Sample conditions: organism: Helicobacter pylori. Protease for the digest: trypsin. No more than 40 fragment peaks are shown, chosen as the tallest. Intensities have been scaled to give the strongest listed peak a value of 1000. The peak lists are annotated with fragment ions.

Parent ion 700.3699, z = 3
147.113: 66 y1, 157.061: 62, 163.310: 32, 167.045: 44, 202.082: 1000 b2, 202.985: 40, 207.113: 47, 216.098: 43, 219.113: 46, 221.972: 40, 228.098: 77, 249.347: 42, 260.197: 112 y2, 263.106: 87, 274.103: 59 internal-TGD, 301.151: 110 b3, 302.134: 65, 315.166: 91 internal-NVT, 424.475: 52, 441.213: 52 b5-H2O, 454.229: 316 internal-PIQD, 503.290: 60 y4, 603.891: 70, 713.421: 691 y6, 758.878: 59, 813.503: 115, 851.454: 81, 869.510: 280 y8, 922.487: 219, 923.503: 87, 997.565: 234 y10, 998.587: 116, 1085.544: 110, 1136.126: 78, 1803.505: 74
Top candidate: SNVTGDALSASVGAGVPIQDIK, probability 0.90
Modified residues: none
Theoretical neutral mass: 2098.0906 Da
Precursor mass error: -1.3 ppm
Backbone bonds with an ion: 8 of 21
Protein: Flagellar hook-associated protein 2 (fliD, Q9ZL91)
Protein's organism: Helicobacter pylori